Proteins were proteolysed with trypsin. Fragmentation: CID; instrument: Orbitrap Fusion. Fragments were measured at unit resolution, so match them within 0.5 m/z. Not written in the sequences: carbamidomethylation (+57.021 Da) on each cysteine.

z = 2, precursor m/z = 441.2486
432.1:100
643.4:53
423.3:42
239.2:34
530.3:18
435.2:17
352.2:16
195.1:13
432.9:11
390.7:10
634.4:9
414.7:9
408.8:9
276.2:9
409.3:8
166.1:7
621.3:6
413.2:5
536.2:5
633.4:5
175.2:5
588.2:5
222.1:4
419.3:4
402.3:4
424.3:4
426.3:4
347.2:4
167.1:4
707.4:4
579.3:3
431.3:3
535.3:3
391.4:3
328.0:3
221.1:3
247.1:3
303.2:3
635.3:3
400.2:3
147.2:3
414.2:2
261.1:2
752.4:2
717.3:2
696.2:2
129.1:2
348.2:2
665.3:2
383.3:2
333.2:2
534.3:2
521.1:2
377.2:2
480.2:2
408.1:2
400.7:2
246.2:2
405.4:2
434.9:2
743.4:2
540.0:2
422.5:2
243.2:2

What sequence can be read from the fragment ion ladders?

Given a precursor m/z of 441.2486 and a charge of 2+, the neutral mass equals 880.483 Da.

y ladder from the C-terminus, baseline water + proton = 19.018:
y1 175.2: +156.2 = R
y2 303.2: +128.0 = K/Q
y3 402.3: +99.1 = V
y4 530.3: +128.0 = K/Q
y5 643.4: +113.1 = L/I
End of the y ladder to MH+: 238.1 = possibly H + T (order not shown)

Reading the b ions from the N-terminus, with a proton (1.007) as the start:
b2 239.2: +238.2 = possibly H + T (order not shown)
b3 352.2: +113.0 = L/I
b5 579.3: +227.1 = possibly A + R, or K/Q + V, or L/I + N (order not shown)
b6 707.4: +128.1 = K/Q
MH+ - H2O - last b ion: 156.1 = R

The steps fix <gap 238.2>L(K/Q)V(K/Q)R, where a mass stands for residues that they leave open. I and L are not distinguished.

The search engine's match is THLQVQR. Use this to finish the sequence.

TH weighs 238.107, for the gap of 238.2.
Total: 880.488 Da calculated, 880.483 Da from the precursor.

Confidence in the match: 99%
Annotation:
| m/z | ion |
|---|---|
| 175.2 | y1 |
| 221.1 | b2-H2O |
| 239.2 | b2 |
| 303.2 | y2 |
| 352.2 | b3 |
| 390.7 | y6++ |
| 402.3 | y3 |
| 432.1 | parent-H2O++ |
| 530.3 | y4 |
| 579.3 | b5 |
| 643.4 | y5 |
| 707.4 | b6 |